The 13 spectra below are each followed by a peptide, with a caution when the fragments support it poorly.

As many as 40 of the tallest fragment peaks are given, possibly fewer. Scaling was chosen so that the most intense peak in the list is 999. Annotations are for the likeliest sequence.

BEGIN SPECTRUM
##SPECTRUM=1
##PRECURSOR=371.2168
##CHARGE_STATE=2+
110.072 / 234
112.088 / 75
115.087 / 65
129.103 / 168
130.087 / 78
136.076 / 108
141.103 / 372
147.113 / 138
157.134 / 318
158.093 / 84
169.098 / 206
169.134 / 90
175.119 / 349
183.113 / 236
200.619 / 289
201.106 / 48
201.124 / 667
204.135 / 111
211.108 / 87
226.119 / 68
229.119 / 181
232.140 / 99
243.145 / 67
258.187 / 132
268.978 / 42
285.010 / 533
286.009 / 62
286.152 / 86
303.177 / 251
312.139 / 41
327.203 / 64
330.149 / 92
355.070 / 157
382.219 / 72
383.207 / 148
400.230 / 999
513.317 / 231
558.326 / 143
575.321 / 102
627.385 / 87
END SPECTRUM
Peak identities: R-NH3 immonium at 112.088, int. PA-CO at 141.103, y1-NH3 at 158.093, int. PA at 169.098, y1 at 175.119, y4(2+) at 200.619, a2 at 201.124, b2-H2O at 211.108, int. PAG at 226.119, b2 at 229.119, y2 at 232.140, y3-NH3 at 286.152, y3 at 303.177, y4-H2O at 382.219, y4-NH3 at 383.207, y4 at 400.230, y5 at 513.317
Candidate: EVIPAGR
Reliability: 99%
From protein: homoisocitrate dehydrogenase (lys-7, Q7SH15)

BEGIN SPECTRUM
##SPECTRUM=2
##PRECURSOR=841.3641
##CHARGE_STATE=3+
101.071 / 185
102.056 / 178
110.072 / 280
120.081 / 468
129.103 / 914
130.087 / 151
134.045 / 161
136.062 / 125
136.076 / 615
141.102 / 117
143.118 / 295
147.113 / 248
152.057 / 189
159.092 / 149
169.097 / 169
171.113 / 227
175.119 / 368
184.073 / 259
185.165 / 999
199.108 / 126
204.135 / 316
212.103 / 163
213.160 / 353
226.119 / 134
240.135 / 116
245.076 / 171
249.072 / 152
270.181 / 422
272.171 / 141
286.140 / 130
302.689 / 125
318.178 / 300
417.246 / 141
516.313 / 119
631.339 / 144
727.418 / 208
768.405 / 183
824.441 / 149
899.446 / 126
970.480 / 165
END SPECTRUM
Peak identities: E immonium at 102.056, H immonium at 110.072, y1-H2O at 129.103, y1-NH3 at 130.087, y1 at 147.113, a2 at 185.165, y2 at 204.135, b2 at 213.160, b3 at 270.181, int. GLD at 286.140, y3 at 318.178, y4 at 417.246, y5 at 516.313, y6 at 631.339, y7 at 768.405, y8 at 899.446, y9 at 970.480
Candidate: LVGLDENS[Phospho]DEGEDVAMHDVVNGK
Reliability: 99%
From protein: Serine/threonine-protein kinase (camk-4, V5IPS5)

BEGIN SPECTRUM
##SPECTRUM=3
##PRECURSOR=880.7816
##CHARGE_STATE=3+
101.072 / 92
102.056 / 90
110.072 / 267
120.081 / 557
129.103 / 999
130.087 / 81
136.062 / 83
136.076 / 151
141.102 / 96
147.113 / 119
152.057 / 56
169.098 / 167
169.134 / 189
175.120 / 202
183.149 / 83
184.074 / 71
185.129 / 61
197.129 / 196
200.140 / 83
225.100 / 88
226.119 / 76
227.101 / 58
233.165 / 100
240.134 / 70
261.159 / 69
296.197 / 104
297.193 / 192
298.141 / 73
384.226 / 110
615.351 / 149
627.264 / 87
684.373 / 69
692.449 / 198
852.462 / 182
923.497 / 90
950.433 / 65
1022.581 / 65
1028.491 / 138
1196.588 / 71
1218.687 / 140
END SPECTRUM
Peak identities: E immonium at 102.056, y1-H2O at 129.103, y1-NH3 at 130.087, y1 at 147.113, int. APA at 240.134, int. PVV at 296.197, int. PAK at 297.193, int. PAE at 298.141, b4-H2O at 384.226, y5 at 615.351, int. PAEEAE at 627.264, y6-H3PO4 at 684.373, y8-H3PO4 at 852.462, y9-H3PO4 at 923.497, y8 at 950.433, y10-H3PO4 at 1022.581, b10 at 1028.491, b12 at 1196.588, y12-H3PO4 at 1218.687
Candidate: KTATPAEEAEPAKPVVAPAS[Phospho]PENKK
Reliability: 90%
From protein: HMG box domain-containing protein (NCU03126, Q7SFW9)

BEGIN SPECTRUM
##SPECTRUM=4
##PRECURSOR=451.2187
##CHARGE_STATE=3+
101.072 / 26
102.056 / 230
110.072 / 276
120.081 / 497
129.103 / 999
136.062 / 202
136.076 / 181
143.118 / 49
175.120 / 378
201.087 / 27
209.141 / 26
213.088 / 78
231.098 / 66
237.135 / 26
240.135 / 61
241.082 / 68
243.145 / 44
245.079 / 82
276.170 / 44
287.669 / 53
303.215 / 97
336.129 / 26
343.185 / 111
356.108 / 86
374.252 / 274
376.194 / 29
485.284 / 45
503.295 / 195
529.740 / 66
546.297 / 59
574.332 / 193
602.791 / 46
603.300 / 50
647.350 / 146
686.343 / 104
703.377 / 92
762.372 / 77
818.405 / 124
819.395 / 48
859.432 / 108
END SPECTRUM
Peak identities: E immonium at 102.056, F immonium at 120.081, y1 at 175.120, int. EA at 201.087, y4-H2O(2+) at 243.145, int. ED at 245.079, b2 at 276.170, y5(2+) at 287.669, y2 at 303.215, y6-H2O(2+) at 343.185, y3 at 374.252, y4-H2O at 485.284, y4 at 503.295, y9-H2O(2+) at 529.740, y5 at 574.332, y10(2+) at 602.791, y6-NH3 at 686.343, y6 at 703.377, y7 at 818.405
Candidate: FKEEDEAEAKR
Reliability: 99%
From protein: Heat shock 70 kDa protein (hsps-1, Q01233)

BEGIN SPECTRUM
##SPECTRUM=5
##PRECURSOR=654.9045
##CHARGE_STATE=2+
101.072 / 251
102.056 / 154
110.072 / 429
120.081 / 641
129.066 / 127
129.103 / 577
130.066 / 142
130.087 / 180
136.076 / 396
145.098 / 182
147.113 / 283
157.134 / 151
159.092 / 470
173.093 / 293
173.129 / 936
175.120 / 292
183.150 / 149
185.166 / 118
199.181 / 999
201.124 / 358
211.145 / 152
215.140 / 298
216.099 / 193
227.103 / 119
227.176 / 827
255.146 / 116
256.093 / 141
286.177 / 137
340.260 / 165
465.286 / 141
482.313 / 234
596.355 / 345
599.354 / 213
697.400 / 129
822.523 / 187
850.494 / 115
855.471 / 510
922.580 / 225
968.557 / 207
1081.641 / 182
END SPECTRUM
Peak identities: y1 at 175.120, a2 at 199.181, b2 at 227.176, b3 at 340.260, y4-NH3 at 465.286, y4 at 482.313, y6 at 697.400, y8 at 855.471, y9 at 968.557, y10 at 1081.641
Candidate: LILISANTPPLR picked at isotope +1
Reliability: 90%

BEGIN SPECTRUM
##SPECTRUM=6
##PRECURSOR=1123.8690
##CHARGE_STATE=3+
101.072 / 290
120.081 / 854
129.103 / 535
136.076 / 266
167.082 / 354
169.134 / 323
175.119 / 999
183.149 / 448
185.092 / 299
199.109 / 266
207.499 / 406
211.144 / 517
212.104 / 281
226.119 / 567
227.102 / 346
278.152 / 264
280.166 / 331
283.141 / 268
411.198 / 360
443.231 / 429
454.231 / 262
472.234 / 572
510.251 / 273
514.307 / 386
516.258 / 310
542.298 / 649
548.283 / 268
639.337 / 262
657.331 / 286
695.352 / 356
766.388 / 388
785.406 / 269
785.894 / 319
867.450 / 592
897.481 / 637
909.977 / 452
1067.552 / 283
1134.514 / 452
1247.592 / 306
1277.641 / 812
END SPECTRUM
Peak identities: F immonium at 120.081, y1 at 175.119, b9(2+) at 510.251, y16-H3PO4(2+) at 785.406, y8 at 897.481, b10 at 1134.514, b11 at 1247.592
Candidate: RTLSSPFDDDIPSIASPPPGTPGS[Phospho]PPTVNVDR
Reliability: 35%
Close rivals: RTLSSPFDDDIPSIASPPPGT[Phospho]PGSPPTVNVDR (20%); RTLSSPFDDDIPSIAS[Phospho]PPPGTPGSPPTVNVDR (5%); none of these (40%)

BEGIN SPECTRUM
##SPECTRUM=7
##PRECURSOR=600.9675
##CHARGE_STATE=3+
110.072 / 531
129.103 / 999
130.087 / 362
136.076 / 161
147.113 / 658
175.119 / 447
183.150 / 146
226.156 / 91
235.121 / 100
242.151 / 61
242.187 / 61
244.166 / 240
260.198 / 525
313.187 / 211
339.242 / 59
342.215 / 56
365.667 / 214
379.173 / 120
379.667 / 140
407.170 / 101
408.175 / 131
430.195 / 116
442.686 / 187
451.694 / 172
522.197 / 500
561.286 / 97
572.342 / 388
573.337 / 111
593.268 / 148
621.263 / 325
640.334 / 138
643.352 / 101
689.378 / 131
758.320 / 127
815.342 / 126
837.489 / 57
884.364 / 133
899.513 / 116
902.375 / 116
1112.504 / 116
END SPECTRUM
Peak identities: H immonium at 110.072, y1-H2O at 129.103, y1-NH3 at 130.087, y1 at 147.113, y2-H2O at 242.187, y2 at 260.198, int. PLK at 339.242, a4 at 379.173, b7(2+) at 379.667, b4 at 407.170, b8(2+) at 408.175, int. KADD at 430.195, b9-H2O(2+) at 442.686, b9(2+) at 451.694, b5 at 522.197, y5 at 561.286, a6 at 593.268, b6 at 621.263, int. PLKADD at 640.334, y6 at 689.378, b7 at 758.320, b8 at 815.342, b9-H2O at 884.364, y8 at 899.513, b9 at 902.375, b11 at 1112.504
Candidate: [Gln->pyro-Glu]-QGTHDVHGSPLKADDIK
Reliability: 99%
From protein: Transketolase (NCU01328, F5HDV2)

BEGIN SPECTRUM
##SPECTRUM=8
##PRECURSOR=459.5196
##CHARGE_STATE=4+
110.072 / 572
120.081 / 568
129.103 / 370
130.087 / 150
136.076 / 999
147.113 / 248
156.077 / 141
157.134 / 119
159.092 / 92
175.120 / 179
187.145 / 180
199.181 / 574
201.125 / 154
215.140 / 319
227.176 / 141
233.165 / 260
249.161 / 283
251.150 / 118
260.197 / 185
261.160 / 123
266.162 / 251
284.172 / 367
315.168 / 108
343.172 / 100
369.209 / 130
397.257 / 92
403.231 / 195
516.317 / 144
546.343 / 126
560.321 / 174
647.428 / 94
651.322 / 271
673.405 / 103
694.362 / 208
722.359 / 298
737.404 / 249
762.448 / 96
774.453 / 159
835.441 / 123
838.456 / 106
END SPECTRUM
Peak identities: H immonium at 110.072, y1-H2O at 129.103, y1-NH3 at 130.087, Y immonium at 136.076, y1 at 147.113, a2 at 199.181, b2 at 227.176, y2-H2O at 266.162, y2 at 284.172, int. ADR at 343.172, y3 at 397.257, y4 at 560.321, y5 at 673.405, y6 at 774.453
Candidate: LLADRPPNALTLYIHK
Reliability: 90%
From protein: General negative regulator of transcription subunit 1 (NCU04766, Q7S687)

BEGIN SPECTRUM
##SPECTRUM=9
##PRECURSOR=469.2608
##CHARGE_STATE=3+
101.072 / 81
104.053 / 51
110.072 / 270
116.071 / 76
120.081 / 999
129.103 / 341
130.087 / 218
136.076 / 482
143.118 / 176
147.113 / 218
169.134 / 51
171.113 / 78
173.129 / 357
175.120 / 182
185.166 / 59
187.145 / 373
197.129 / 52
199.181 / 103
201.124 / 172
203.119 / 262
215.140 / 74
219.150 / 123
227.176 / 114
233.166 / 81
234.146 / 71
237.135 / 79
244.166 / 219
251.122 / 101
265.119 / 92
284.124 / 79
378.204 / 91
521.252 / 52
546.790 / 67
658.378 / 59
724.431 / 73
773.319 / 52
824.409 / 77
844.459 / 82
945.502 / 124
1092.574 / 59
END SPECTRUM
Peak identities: F immonium at 120.081, y1-H2O at 129.103, y1-NH3 at 130.087, y1 at 147.113, a2 at 173.129, b2 at 201.124, y9(2+) at 546.790, y7 at 844.459, y8 at 945.502, y9 at 1092.574
Candidate: ISLFTSEREPVK
Reliability: 90%
From protein: Mannose-1-phosphate guanyltransferase (NCU02414, Q7S4E5)

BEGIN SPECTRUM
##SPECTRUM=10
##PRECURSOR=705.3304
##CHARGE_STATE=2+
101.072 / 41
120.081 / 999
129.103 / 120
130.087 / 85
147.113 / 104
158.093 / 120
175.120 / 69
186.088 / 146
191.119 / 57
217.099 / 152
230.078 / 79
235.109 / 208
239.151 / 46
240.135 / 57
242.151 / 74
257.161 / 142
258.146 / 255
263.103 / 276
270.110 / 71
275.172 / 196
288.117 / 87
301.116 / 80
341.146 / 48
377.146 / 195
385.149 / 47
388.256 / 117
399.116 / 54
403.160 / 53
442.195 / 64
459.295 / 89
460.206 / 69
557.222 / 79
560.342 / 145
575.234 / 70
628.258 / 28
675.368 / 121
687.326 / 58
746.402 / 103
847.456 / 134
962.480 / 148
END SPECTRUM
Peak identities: Q immonium at 101.072, F immonium at 120.081, y1-H2O at 129.103, y1-NH3 at 130.087, y1 at 147.113, int. NA-CO at 158.093, int. NA at 186.088, int. DN at 230.078, a2 at 235.109, int. IQ at 242.151, y2-H2O at 257.161, y2-NH3 at 258.146, b2 at 263.103, int. ADT-H2O at 270.110, y2 at 275.172, int. ADT at 288.117, int. DNA at 301.116, b3 at 377.146, y3 at 388.256, y4 at 459.295, y5 at 560.342, y6 at 675.368, y7 at 746.402, y8 at 847.456, y9 at 962.480
Candidate: FDNADTADTAIQK
Reliability: 99%
From protein: RNP domain-containing protein (NCU02404, V5ILJ4)

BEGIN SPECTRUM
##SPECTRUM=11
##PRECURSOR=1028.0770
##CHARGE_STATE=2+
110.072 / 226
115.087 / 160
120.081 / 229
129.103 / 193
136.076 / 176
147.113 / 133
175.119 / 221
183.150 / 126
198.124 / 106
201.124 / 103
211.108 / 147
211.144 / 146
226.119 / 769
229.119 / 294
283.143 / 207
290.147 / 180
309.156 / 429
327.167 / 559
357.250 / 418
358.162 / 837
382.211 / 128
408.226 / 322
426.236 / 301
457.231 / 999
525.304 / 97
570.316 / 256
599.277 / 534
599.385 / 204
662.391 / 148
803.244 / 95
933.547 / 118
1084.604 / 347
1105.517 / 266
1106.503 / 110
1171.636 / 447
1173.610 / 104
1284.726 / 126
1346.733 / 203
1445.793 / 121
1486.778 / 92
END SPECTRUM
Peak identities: F immonium at 120.081, y1-H2O at 129.103, y1 at 147.113, y3 at 357.250, y6 at 662.391, y9 at 933.547, y11-NH3 at 1173.610, y13 at 1346.733, y14 at 1445.793
Candidate: AIPQTVVGVQEGTIASFPLK
Reliability: 90%
From protein: Ubiquinone biosynthesis monooxygenase COQ6, mitochondrial (COQ6, Q7SHS8)

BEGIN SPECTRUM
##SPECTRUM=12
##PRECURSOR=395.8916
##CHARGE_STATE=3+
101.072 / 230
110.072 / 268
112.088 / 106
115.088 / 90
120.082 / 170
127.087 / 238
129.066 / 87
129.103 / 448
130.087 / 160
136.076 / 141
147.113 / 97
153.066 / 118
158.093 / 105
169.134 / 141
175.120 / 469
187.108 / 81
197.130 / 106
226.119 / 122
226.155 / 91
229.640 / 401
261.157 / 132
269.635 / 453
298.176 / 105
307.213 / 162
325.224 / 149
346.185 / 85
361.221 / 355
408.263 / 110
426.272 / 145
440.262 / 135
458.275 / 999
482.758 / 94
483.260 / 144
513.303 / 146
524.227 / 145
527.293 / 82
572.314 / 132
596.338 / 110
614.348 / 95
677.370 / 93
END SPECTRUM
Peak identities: R-NH3 immonium at 112.088, y1-NH3 at 158.093, int. PV-CO at 169.134, y1 at 175.120, int. SV at 187.108, int. PV at 197.130, b2 at 226.155, y4(2+) at 229.640, int. PVT at 298.176, b3-H2O at 307.213, b3 at 325.224, y3 at 361.221, b4-H2O at 408.263, b4 at 426.272, y4-H2O at 440.262, y4 at 458.275, b5 at 513.303, y5 at 572.314, b6-H2O at 596.338, b6 at 614.348
Candidate: KPVTSTNPSVR
Reliability: 99%
From protein: Large ribosomal subunit protein mL43 (mrpl51, Q7S300)

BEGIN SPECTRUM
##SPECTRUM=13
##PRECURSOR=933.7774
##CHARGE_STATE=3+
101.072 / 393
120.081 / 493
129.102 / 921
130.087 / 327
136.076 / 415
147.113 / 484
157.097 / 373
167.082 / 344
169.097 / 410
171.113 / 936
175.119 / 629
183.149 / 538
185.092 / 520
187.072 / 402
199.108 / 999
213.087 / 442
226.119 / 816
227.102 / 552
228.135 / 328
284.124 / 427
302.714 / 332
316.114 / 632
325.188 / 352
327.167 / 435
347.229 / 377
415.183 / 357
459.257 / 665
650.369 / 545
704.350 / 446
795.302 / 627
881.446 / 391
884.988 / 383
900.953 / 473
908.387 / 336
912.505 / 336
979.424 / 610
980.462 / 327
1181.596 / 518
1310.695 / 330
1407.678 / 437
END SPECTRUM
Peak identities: Q immonium at 101.072, Y immonium at 136.076, y1 at 175.119, b2 at 226.119, b3 at 327.167, b16(2+) at 900.953
Candidate: PQTPTPLSRMAYIMGREESQS[Phospho]SPR
Reliability: 25%
Close rivals: S[Phospho]T[Phospho]PTPAASGTATPIVELNAEEAALSLK (5%); S[Phospho]TPT[Phospho]PAASGTATPIVELNAEEAALSLK (5%); none of these (65%)

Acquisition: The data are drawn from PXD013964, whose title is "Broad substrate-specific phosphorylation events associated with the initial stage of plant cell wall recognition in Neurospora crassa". The analysed material came from Neurospora crassa. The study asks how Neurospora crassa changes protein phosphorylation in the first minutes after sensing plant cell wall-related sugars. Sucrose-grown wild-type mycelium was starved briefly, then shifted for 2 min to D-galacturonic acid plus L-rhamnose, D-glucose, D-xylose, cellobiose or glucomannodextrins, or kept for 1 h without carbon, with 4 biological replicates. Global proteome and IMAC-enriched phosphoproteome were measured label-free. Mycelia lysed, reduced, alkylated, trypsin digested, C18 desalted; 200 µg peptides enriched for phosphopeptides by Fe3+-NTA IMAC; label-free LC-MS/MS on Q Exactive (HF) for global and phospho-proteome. Proteins were proteolysed with trypsin.